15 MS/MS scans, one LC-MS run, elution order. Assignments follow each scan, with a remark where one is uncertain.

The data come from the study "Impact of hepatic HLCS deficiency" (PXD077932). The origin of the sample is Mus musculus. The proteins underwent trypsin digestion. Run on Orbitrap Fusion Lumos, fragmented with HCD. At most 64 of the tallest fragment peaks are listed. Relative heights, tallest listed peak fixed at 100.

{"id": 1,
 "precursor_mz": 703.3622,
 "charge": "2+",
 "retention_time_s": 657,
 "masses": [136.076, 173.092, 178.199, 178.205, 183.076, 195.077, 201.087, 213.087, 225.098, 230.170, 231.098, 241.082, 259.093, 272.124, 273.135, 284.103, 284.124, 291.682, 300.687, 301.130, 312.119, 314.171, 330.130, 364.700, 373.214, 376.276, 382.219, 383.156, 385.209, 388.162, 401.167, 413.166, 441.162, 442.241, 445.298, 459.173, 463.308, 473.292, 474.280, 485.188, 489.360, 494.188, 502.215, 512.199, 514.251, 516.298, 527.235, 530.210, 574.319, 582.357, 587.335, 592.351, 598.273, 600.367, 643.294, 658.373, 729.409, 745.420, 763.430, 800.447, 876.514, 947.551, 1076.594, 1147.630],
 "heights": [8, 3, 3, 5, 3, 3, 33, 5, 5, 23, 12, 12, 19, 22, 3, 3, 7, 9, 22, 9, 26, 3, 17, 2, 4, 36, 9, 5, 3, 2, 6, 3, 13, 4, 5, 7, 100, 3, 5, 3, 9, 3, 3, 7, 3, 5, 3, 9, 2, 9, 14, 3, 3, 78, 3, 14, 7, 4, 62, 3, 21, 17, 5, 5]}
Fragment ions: 463.308 is y2+, 600.367 is y3+, 763.430 is y4+, 376.276 is y1+, 201.087 is EA internal, 312.119 is b3-H2O+, 230.170 is cleaved tag, 272.124 is AEA internal, 876.514 is y5+, 259.093 is b2+, 330.130 is b3+, 947.551 is y6+, 441.162 is b4-H2O+, 231.098 is a2+, 241.082 is b2-H2O+, 530.210 is b5+, 301.130 is YH internal, 582.357 is y3-H2O+, 136.076 is imm(Y), 512.199 is b5-H2O+, 459.173 is b4+, 401.167 is EAEA internal, 445.298 is y2-H2O+, 1076.594 is y7+, 1147.630 is y8+, 225.098 is HS internal, 474.280 is y6++, 745.420 is y4-H2O+, 273.135 is YH-CO internal, 183.076 is EA-H2O internal, 173.092 is EA-CO internal, 385.209 is AEAL internal, 502.215 is a5+, 314.171 is EAL internal, 643.294 is b6+, 574.319 is y8++, 388.162 is YHS internal
Peptide: EEAEALYHSK(tmt), confident

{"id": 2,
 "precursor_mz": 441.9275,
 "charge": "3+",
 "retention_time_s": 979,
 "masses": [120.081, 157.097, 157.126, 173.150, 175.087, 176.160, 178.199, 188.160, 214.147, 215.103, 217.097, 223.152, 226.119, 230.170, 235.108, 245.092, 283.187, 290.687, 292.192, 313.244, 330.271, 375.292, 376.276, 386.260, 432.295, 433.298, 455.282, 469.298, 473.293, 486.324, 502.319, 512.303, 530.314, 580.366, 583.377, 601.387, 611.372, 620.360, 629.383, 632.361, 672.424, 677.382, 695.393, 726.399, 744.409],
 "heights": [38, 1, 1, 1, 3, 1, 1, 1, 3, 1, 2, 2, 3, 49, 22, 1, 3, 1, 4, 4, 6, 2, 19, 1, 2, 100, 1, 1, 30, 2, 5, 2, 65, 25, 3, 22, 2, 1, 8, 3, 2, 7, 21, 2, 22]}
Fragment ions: 433.298 is y2+, 530.314 is b3+, 230.170 is cleaved tag, 120.081 is imm(F), 473.293 is b2+, 580.366 is y3+, 601.387 is a4+, 744.409 is b5+, 695.393 is y4+, 376.276 is y1+, 629.383 is b4+, 677.382 is y4-H2O+, 330.271 is a1+, 502.319 is a3+, 512.303 is b3-H2O+, 726.399 is b5-H2O+, 611.372 is b4-H2O+, 157.097 is GV internal, 290.687 is y3++, 215.103 is VD internal, 455.282 is b2-H2O+
Peptide: K(tmt)DGVDFGK(tmt), fairly confident; alternatively (tmt)-KDGVDFGK(tmt), doubtful
Positional isomers that this scan does not fully resolve.

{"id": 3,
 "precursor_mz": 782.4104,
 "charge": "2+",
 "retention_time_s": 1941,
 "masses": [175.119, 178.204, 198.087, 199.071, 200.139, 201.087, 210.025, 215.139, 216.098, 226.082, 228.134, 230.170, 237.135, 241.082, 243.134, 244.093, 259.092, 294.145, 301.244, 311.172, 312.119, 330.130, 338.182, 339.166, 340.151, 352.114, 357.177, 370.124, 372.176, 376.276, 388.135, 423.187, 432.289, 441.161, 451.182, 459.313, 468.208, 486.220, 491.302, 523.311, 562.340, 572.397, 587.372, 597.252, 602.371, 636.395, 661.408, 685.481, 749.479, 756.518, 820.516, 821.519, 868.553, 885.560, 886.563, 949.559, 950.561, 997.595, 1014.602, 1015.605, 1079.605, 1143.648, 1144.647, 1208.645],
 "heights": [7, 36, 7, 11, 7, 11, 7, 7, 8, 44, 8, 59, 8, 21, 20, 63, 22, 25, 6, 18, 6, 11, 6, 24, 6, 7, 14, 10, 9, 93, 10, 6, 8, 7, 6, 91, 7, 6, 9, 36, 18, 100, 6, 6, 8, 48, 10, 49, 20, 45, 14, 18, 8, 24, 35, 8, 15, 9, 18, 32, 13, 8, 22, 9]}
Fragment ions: 572.397 is y3-CH4SO+, 376.276 is y1+, 459.313 is y2-CH4SO+, 244.093 is b2+, 230.170 is cleaved tag, 685.481 is y4-CH4SO+, 636.395 is y3+, 756.518 is y5-CH4SO+, 226.082 is b2-H2O+, 523.311 is y2+, 339.166 is b3-H2O+, 885.560 is y6-CH4SO+, 749.479 is y4+, 1014.602 is y7-CH4SO+, 357.177 is b3+, 820.516 is y5+, 330.130 is EEA internal, 370.124 is EEE-H2O internal, 388.135 is EEE internal, 372.176 is LEE internal, 1143.648 is y8-CH4SO+, 216.098 is a2+, 949.559 is y6+, 468.208 is b4-H2O+, 486.220 is b4+, 597.252 is b5-H2O+, 340.151 is b3-NH3+, 312.119 is EEA-H2O internal
Peptide: ENLEEEAIIM(ox)K(tmt), confident

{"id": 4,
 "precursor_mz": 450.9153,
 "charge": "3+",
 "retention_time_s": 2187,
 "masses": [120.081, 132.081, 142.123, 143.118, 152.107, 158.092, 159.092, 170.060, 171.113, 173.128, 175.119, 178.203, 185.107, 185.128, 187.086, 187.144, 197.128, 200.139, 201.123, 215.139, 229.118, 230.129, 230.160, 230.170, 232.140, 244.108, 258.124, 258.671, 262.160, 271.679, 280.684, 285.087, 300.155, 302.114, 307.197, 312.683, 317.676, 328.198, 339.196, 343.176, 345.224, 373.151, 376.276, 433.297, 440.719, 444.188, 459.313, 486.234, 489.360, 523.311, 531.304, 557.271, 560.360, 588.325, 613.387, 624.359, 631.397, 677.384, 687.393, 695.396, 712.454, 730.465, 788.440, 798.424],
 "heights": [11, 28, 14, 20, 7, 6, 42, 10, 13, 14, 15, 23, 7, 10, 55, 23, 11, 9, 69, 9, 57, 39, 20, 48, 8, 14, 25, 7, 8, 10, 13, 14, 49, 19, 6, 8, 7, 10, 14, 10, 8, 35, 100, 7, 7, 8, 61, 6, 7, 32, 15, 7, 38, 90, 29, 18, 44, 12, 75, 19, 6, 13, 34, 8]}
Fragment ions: 376.276 is y1+, 459.313 is y2-CH4SO+, 300.155 is DIA internal, 230.170 is cleaved tag, 631.397 is y4-CH4SO+, 159.092 is imm(W), 230.129 is a2+, 560.360 is y3-CH4SO+, 373.151 is b3+, 523.311 is y2+, 258.124 is b2+, 230.160 is y2-CH4SO++, 695.396 is y4+, 624.359 is y3+, 339.196 is y4-H2O++, 730.465 is y5-CH4SO+, 280.684 is y3-CH4SO++, 677.384 is y4-H2O+, 312.683 is y3++, 262.160 is y2++, 557.271 is b5+, 486.234 is b4+
Peptide: AWDIAVATM(ox)K(tmt), confident

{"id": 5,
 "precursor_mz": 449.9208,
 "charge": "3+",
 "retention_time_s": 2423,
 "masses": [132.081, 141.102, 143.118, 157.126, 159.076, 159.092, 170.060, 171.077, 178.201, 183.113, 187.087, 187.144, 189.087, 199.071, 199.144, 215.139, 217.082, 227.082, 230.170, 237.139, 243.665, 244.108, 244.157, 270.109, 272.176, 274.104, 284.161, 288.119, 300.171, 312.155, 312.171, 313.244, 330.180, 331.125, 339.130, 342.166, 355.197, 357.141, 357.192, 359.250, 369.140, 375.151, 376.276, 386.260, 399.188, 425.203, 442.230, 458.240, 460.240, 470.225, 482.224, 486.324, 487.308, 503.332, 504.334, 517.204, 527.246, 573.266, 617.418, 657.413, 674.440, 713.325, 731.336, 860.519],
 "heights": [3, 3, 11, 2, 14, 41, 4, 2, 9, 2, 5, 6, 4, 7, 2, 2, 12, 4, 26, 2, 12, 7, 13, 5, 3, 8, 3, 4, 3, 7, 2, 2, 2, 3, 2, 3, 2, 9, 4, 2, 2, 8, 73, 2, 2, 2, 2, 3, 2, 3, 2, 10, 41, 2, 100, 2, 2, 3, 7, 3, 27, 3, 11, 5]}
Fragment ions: 504.334 is y2+, 376.276 is y1+, 159.092 is imm(W), 487.308 is y6++, 674.440 is y4+, 230.170 is cleaved tag, 159.076 is b2+, 244.157 is y2-NH3++, 217.082 is DT internal, 731.336 is b7+, 486.324 is y2-H2O+, 357.141 is b4-H2O+, 274.104 is b3+, 375.151 is b4+, 617.418 is y3+, 244.108 is WG internal, 199.071 is DT-H2O internal, 187.144 is TL-CO internal, 860.519 is y5+, 270.109 is ADT-H2O internal, 357.192 is LWG internal, 288.119 is ADT internal, 189.087 is DT-CO internal, 713.325 is b7-H2O+, 272.176 is LW-CO internal, 657.413 is y4-NH3+, 300.171 is LW internal, 458.240 is TLWG internal, 470.225 is b5-H2O+, 215.139 is TL internal, 359.250 is y1-NH3+
Peptide: SADTLWGIQK(tmt), confident

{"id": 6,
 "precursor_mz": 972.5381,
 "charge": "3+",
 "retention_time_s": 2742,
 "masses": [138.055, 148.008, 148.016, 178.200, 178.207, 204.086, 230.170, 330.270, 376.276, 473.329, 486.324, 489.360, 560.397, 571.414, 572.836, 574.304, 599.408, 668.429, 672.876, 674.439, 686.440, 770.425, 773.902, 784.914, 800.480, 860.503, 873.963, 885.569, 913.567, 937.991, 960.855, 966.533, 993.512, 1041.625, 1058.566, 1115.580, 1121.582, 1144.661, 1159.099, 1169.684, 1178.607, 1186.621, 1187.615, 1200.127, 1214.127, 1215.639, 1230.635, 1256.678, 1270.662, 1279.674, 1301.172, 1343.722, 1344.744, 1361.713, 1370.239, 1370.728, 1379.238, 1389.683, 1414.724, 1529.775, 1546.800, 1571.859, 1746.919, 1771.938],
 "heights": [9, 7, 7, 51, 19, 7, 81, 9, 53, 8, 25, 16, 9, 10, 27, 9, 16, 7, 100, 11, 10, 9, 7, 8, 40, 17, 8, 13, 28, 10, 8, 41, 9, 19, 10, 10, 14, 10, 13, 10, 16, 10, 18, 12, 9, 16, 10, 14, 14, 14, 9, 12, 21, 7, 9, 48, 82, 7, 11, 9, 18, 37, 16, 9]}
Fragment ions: 672.876 is y10++, 230.170 is cleaved tag, 376.276 is y1+, 966.533 is p-H2O+++, 800.480 is b5+, 1571.859 is b12+, 913.567 is b6+, 572.836 is y8++, 486.324 is b2+, 1344.744 is y10+, 1041.625 is b7+, 1546.800 is y12+, 860.503 is y6+, 599.408 is b3+, 1215.639 is y20++, 489.360 is y2+, 1746.919 is y14+, 1178.607 is b19++, 1121.582 is b18++, 1270.662 is b21++, 1256.678 is y9-NH3+, 1279.674 is y21++, 885.569 is a6+, 1159.099 is y19++, 674.439 is y4+, 1169.684 is b8+, 686.440 is b4+, 571.414 is a3+, 937.991 is y15++, 1058.566 is y17++, 1144.661 is y8+, 1115.580 is y18++, 1214.127 is b20++, 330.270 is a1+, 993.512 is y16-NH3++, 1529.775 is y12-NH3+, 560.397 is y3+, 1771.938 is b14+, 873.963 is y14++, 773.902 is y12++, 668.429 is b4-H2O+
Peptide: K(tmt)QISNLQQSISDAEQRGENALK(tmt), confident

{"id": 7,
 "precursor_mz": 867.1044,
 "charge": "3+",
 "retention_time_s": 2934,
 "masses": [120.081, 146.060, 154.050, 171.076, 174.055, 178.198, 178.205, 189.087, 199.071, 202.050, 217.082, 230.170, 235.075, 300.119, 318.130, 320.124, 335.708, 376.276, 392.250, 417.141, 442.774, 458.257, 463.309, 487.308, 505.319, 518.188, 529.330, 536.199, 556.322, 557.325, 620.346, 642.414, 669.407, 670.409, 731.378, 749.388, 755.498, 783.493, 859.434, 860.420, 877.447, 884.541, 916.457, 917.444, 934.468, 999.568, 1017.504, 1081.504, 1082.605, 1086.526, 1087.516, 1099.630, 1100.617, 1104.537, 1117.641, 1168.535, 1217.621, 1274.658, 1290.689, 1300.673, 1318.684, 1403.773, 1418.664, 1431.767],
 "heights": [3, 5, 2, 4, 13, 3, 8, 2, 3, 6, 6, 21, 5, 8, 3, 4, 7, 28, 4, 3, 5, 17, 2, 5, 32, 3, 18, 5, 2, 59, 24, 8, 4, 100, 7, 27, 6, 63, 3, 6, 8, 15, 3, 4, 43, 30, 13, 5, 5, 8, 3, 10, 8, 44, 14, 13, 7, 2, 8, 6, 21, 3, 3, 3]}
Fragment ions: 934.468 is y14++, 376.276 is y1+, 230.170 is cleaved tag, 917.444 is b6+, 463.309 is y2+
Peptide: (tmt)-GHYGSWEM(ox)TTGDEVQVLSK(tmt) with an M+1 precursor, doubtful

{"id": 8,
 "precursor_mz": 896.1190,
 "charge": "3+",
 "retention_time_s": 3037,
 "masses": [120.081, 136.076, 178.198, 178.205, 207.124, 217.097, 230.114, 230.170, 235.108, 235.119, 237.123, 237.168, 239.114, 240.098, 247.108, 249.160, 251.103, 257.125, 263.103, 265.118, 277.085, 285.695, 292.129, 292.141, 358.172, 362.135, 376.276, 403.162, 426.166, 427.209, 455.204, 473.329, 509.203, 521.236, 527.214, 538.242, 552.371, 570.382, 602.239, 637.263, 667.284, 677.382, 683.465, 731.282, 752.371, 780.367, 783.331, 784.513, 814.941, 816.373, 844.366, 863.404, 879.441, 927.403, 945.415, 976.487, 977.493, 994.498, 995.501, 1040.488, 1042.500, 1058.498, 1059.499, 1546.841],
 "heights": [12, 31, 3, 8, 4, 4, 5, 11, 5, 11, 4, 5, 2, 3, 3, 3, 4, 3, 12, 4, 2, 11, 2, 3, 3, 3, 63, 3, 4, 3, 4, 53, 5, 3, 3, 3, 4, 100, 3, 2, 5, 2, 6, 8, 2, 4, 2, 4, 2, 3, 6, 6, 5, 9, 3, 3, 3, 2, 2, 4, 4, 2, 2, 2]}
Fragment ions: 570.382 is y3+, 376.276 is y1+, 473.329 is y2+, 136.076 is imm(Y), 120.081 is imm(F), 263.103 is b2+, 230.170 is cleaved tag, 235.119 is PH internal, 285.695 is y3++, 731.282 is PHGYM(ox)E internal, 683.465 is y4+, 230.114 is TQ internal, 237.168 is y2++, 235.108 is a2+, 509.203 is b4-H2O+, 455.204 is PHGY internal, 426.166 is b3+, 207.124 is PH-CO internal, 552.371 is y3-H2O+, 784.513 is y5+, 265.118 is YT internal, 237.123 is YT-CO internal, 521.236 is YTQQ internal, 257.125 is QQ internal, 247.108 is YT-H2O internal, 602.239 is PHGYM(ox) internal, 292.141 is PHG internal, 527.214 is b4+, 358.172 is TQQ internal, 292.129 is QY internal, 637.263 is b5-H2O+, 783.331 is b6+, 277.085 is M(ox)E internal
Peptide: FDYTQQYIPHGYM(ox)ELTIPPK(tmt), fairly confident

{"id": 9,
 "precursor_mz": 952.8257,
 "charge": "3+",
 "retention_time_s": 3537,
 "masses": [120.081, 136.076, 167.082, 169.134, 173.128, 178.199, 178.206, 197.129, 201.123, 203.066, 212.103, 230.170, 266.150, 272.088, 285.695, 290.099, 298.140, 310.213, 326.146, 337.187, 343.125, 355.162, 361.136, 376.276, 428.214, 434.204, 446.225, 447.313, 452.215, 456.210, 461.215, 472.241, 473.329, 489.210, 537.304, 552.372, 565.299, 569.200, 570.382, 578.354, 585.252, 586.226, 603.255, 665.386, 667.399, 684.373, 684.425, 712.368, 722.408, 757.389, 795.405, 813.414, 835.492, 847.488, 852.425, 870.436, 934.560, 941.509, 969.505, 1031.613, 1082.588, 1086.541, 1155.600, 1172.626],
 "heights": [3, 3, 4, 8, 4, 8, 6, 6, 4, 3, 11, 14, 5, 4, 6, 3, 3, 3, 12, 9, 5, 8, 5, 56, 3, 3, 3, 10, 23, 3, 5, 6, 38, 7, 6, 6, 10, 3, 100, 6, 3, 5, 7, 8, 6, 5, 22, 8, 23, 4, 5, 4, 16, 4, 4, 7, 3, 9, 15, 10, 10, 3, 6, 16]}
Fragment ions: 570.382 is y3+, 376.276 is y1+, 473.329 is y2+, 452.215 is PPAAD internal, 684.425 is y4+, 1172.626 is y8+, 230.170 is cleaved tag, 326.146 is PNN internal, 212.103 is PN internal, 565.299 is PPAADL internal, 337.187 is PPAA internal, 355.162 is PAAD internal, 489.210 is PNNY internal, 603.255 is PNNYN internal, 552.372 is y3-H2O+, 667.399 is y4-NH3+, 285.695 is y3++, 1155.600 is y8-NH3+, 266.150 is PPA internal, 343.125 is b4-H2O+, 361.136 is b4+, 201.123 is SL internal, 847.488 is y5+, 272.088 is SDS-H2O internal, 173.128 is SL-CO internal, 456.210 is b5-H2O+, 136.076 is imm(Y), 290.099 is SDS internal, 310.213 is VLP internal, 120.081 is imm(F), 203.066 is SD internal, 585.252 is b6-H2O+
Peptide: ASDSLEPPAADLFTGVLPNNYNPPK(tmt), fairly confident

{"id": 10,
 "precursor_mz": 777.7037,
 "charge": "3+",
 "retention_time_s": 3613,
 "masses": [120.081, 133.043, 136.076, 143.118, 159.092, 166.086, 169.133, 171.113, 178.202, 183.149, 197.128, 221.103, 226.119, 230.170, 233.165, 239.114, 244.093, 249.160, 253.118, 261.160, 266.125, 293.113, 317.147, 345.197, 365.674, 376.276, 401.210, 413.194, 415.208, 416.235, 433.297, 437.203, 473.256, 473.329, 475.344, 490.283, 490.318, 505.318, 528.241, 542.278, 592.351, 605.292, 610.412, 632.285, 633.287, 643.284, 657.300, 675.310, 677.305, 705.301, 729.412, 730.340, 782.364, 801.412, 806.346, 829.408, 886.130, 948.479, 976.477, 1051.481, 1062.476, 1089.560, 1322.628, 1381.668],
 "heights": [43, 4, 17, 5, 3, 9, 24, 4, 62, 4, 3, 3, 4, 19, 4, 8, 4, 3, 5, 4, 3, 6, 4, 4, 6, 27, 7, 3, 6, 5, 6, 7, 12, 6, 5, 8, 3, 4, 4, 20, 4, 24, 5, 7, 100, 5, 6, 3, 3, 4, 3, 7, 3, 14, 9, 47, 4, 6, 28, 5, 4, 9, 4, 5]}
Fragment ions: 633.287 is b4+, 829.408 is b6+, 120.081 is imm(F), 976.477 is b7+, 605.292 is a4+, 169.133 is PV-CO internal, 230.170 is cleaved tag, 136.076 is imm(Y), 801.412 is a6+, 473.256 is b3+, 1089.560 is b8+, 166.086 is y1+, 239.114 is HT internal, 730.340 is b5+, 437.203 is y4+, 948.479 is a7+, 657.300 is y6-H2O+, 293.113 is YE internal, 253.118 is y2+, 1381.668 is b10+, 416.235 is b2+, 345.197 is b1+, 133.043 is imm(C(cam)), 261.160 is FL internal, 233.165 is FL-CO internal, 675.310 is y6+, 197.128 is PV internal, 221.103 is HT-H2O internal, 413.194 is FQH internal, 266.125 is QH internal
Peptide: (tmt)-DAGC(cam)PVFLYEFQHTPSSF, confident

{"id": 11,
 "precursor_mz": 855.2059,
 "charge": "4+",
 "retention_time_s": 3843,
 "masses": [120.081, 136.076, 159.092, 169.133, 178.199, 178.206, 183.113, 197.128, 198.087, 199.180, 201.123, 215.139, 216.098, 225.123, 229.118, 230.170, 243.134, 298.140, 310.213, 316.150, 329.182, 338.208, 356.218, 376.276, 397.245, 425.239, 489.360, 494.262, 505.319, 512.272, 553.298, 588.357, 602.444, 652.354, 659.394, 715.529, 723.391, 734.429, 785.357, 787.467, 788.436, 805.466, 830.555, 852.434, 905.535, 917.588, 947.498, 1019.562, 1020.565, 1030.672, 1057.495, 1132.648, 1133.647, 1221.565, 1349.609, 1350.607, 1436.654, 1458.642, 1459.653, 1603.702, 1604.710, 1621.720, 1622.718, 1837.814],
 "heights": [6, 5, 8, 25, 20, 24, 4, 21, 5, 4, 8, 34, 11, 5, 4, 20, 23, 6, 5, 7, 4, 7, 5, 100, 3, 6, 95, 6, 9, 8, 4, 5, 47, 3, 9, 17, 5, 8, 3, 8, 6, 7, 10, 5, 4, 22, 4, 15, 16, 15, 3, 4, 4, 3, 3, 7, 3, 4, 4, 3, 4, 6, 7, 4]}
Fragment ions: 376.276 is y1+, 489.360 is y2+, 602.444 is y3+, 215.139 is a2+, 169.133 is PV-CO internal, 243.134 is b2+, 917.588 is y6+, 197.128 is PV internal, 230.170 is cleaved tag, 715.529 is y4+, 1030.672 is y7+, 216.098 is SQ internal, 830.555 is y5+, 201.123 is LS internal, 512.272 is PVLSD internal, 805.466 is y13-H2O++, 338.208 is b3-H2O+, 316.150 is LSD internal, 425.239 is b4-H2O+, 120.081 is imm(F), 298.140 is LSD-H2O internal, 310.213 is PVL internal, 356.218 is b3+, 136.076 is imm(Y), 225.123 is b2-H2O+, 198.087 is SQ-H2O internal, 553.298 is b5-H2O+, 183.113 is LS-H2O internal, 329.182 is LSQ internal, 229.118 is VE internal, 397.245 is PVLS internal
Peptide: EILSQYDSTIQEHFVEGSQPVLSDLLLK(tmt), fairly confident

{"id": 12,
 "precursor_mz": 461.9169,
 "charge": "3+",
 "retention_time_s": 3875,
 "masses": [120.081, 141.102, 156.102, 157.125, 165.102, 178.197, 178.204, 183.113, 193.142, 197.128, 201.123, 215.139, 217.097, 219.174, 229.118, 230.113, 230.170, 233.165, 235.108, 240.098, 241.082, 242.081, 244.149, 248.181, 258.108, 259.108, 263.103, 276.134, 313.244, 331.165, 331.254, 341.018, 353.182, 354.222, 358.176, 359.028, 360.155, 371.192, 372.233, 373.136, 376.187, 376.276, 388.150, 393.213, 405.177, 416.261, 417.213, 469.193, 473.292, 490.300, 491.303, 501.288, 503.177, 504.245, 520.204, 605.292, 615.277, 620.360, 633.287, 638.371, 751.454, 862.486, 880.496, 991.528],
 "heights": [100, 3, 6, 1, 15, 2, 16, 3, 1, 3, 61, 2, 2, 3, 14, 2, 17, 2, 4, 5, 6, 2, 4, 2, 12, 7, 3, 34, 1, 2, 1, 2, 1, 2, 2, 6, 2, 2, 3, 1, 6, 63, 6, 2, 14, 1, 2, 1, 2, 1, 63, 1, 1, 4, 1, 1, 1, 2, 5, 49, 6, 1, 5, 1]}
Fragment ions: 120.081 is imm(F), 491.303 is y2+, 376.276 is y1+, 201.123 is a2+, 638.371 is y3+, 276.134 is FQ internal, 230.170 is cleaved tag, 229.118 is b2+, 405.177 is FQE internal, 258.108 is QE internal, 751.454 is y4+, 376.187 is b3+, 880.496 is y5+, 240.098 is QE-H2O internal, 633.287 is b5+, 504.245 is b4+, 235.108 is FD-CO internal, 263.103 is FD internal, 230.113 is QE-CO internal, 473.292 is y2-H2O+, 620.360 is y3-H2O+, 371.192 is QEI internal, 358.176 is b3-H2O+, 605.292 is a5+, 991.528 is y6-NH3+, 353.182 is QEI-H2O internal, 615.277 is b5-H2O+, 862.486 is y5-H2O+
Peptide: DIFQEIFDK(tmt), confident

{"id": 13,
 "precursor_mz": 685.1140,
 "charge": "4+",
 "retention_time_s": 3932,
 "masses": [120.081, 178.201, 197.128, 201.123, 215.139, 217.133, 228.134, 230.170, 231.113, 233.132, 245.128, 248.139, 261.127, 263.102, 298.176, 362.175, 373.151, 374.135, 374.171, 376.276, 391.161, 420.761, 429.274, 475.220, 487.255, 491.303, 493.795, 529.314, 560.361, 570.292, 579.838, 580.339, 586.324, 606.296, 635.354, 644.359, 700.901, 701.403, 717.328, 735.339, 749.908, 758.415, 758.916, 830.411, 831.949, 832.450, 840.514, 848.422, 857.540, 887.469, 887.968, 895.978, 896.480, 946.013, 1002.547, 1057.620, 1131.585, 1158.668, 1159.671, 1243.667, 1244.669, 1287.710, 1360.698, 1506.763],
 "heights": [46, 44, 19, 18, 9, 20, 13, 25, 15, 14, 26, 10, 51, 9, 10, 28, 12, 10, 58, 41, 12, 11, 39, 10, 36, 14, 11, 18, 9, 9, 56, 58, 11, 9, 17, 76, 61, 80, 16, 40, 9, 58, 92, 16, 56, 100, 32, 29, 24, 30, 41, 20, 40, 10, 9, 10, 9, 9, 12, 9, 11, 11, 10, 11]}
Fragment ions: 832.450 is y12++ iso1, 758.916 is y11++ iso1, 701.403 is y10++ iso1, 644.359 is y9++, 700.901 is y10++, 374.171 is PFE internal, 580.339 is y8++ iso1, 758.415 is y11++, 579.838 is y8++, 831.949 is y12++, 261.127 is b2+, 120.081 is imm(F), 887.968 is y13-NH3++ iso1, 376.276 is y1+, 896.480 is y13++ iso1, 735.339 is b6+, 429.274 is y5++, 487.255 is PFEL internal, 840.514 is y5-NH3+, 887.469 is y13-NH3++, 848.422 is b7+, 362.175 is b3+, 245.128 is PF internal, 230.170 is cleaved tag, 857.540 is y5+, 895.978 is y13++, 217.133 is PF-CO internal, 197.128 is b2-CH4SO+, 529.314 is y7++, 635.354 is y9-H2O++, 830.411 is b7-H2O+, 717.328 is b6-H2O+, 491.303 is y2+, 233.132 is a2+, 228.134 is VQ internal, 1159.671 is y8+ iso1, 391.161 is QFD internal, 586.324 is PFELV internal, 493.795 is y6++, 420.761 is y5-NH3++, 1287.710 is y9+, 298.176 is b3-CH4SO+, 1057.620 is y7+, 475.220 is TPFE internal, 263.102 is FD internal, 1158.668 is y8+, 749.908 is y11-NH3++, 215.139 is LT internal, 606.296 is b5+
Peptide: M(ox)LTPFELVQFDIETAEPLRDK(tmt), confident

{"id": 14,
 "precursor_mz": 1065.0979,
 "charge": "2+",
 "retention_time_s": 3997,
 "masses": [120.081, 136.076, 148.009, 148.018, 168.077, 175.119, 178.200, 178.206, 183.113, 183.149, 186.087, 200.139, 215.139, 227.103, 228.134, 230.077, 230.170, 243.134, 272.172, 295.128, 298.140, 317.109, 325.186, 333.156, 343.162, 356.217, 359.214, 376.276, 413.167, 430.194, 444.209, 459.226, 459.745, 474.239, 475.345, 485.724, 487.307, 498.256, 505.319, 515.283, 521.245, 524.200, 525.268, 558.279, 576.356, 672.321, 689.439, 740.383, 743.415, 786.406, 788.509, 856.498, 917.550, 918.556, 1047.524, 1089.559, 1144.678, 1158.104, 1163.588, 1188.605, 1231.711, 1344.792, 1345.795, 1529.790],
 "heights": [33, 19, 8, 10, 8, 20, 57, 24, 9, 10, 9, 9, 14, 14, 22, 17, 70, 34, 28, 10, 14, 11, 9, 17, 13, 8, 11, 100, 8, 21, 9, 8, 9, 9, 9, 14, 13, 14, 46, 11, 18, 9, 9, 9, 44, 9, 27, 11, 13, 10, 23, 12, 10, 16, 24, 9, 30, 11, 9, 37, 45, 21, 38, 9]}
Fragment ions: 376.276 is y1+, 230.170 is cleaved tag, 505.319 is y2+, 1231.711 is y10+, 576.356 is y3+, 243.134 is b2+, 1144.678 is y9+, 689.439 is y4+, 788.509 is y5+, 228.134 is GGL internal, 1344.792 is y11+, 430.194 is LSDN internal, 215.139 is a2+, 343.162 is DNI internal, 487.307 is y2-H2O+, 317.109 is SDN internal, 917.550 is y6+, 672.321 is b6+, 558.279 is b5+, 356.217 is b3+
Peptide: LELSDNIISGGLEVLAEK(tmt), confident

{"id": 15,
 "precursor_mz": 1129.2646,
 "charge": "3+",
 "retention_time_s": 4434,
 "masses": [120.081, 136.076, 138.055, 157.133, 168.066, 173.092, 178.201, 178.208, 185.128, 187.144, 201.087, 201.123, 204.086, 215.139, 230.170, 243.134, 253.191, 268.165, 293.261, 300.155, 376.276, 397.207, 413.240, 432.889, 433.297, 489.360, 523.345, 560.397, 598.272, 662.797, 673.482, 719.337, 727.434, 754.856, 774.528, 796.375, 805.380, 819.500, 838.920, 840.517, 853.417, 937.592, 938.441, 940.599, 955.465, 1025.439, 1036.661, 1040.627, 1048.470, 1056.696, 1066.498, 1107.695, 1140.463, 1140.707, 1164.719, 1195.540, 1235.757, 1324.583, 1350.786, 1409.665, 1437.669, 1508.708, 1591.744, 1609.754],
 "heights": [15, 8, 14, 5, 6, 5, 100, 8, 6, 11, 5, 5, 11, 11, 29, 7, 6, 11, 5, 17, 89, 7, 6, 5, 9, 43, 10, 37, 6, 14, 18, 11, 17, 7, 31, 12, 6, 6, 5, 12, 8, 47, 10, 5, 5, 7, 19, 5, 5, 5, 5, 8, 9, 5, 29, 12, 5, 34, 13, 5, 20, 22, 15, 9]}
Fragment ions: 376.276 is y1+, 937.592 is y6+, 489.360 is y2+, 560.397 is y3+, 1324.583 is b11+, 774.528 is y5+, 230.170 is cleaved tag, 1164.719 is y9+, 1508.708 is b13+, 1437.669 is b12+, 1036.661 is y7+, 673.482 is y4+, 300.155 is b3+, 1591.744 is b14-H2O+, 662.797 is b11++, 1350.786 is y11+, 1195.540 is b10+, 796.375 is b14-H2O++, 215.139 is TI internal, 719.337 is b12++, 187.144 is TI-CO internal, 938.441 is b8+, 1609.754 is b14+, 136.076 is imm(Y), 1107.695 is y8+, 853.417 is b15-NH3++, 754.856 is b13++, 243.134 is EL internal, 805.380 is b14++, 185.128 is b2+, 413.240 is b4+, 598.272 is b10++, 1066.498 is b9+, 1409.665 is a12+, 1235.757 is y10+, 157.133 is a2+, 173.092 is AT internal, 201.087 is EA internal
Peptide: LADLMEQHQEELATIEALDAGAVYTLALK(tmt), confident